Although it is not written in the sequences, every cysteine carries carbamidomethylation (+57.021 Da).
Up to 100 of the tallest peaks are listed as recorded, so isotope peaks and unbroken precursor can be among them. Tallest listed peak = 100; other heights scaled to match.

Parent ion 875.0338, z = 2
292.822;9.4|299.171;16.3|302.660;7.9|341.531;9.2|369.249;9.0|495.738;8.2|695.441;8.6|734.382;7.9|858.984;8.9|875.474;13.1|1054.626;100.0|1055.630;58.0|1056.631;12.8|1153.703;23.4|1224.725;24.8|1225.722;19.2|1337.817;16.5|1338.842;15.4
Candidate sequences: {"VQALLAVPILEASGLVR": "probable, 90%"}
Modifications: none | Monoisotopic mass: 1748.0560 Da | Share of listed intensity explained: 78% | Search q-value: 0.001 | Neutral mass: 1748.053 Da | Order not fixed by the main ion series: V1-A3, P8-R17
What each peak is: y10 = 1054.626, y10 isotope = 1055.630, y12 = 1224.725, y11 = 1153.703, y12 isotope = 1225.722, y13 = 1337.817, b3 = 299.171, y10 2nd isotope = 1056.631, internal ALLA = 369.249, b7 = 695.441

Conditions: Source species: Myxococcus xanthus. Conditions of this sample: material: cells; treatment: biotin 100 µM and cephalexin 35 µg/ml; time: 4 h; medium: 1% CTT liquid medium; extract: streptavidin enrichment of biotinylated proteins, on-bead tryptic digest. The protease used was trypsin. Spectra were recorded on Orbitrap Exploris 480 using HCD fragmentation.